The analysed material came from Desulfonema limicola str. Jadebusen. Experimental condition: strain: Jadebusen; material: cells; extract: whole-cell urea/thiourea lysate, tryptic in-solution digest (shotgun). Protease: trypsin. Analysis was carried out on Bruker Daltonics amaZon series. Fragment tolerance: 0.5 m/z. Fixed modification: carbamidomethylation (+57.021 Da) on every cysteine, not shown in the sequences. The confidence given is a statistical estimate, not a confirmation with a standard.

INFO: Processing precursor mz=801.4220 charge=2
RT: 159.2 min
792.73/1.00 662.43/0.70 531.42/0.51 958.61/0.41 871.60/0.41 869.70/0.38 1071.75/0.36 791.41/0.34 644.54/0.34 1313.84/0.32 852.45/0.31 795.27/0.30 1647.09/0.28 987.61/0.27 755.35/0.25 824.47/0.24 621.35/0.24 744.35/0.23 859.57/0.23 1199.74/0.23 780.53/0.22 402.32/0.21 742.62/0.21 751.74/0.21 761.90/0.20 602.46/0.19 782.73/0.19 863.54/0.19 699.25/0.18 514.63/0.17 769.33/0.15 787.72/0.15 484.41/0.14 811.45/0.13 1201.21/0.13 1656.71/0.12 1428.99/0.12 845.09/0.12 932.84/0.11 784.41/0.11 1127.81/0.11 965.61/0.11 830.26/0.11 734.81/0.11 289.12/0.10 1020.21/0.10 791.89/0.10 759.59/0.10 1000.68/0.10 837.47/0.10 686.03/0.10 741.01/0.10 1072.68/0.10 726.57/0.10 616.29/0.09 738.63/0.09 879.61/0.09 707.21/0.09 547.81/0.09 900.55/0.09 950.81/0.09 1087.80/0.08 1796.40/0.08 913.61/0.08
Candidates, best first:
1. DYPLIEAGVLELNR | 99%
Chemical formula: C72H116N18O23 | Theoretical neutral mass: 1600.8461 Da | Protein: Catalase (katA, A0A975BAE3) | Species: Desulfonema limicola | Neutral mass: 1600.829 Da | Stretches of unproven order: D1-Y2, P3-I5, A7-G8, N13-R14
Annotated peaks:
792.73 → prec-H2O²⁺
662.43 → y12²⁺
531.42 → y4
958.61 → b9
871.60 → y8
1071.75 → b10
644.54 → y5
1313.84 → b12
859.57 → b8
402.32 → y3
602.46 → b5
1000.68 → y9
1072.68 → b10 13C
726.57 → y6-NH3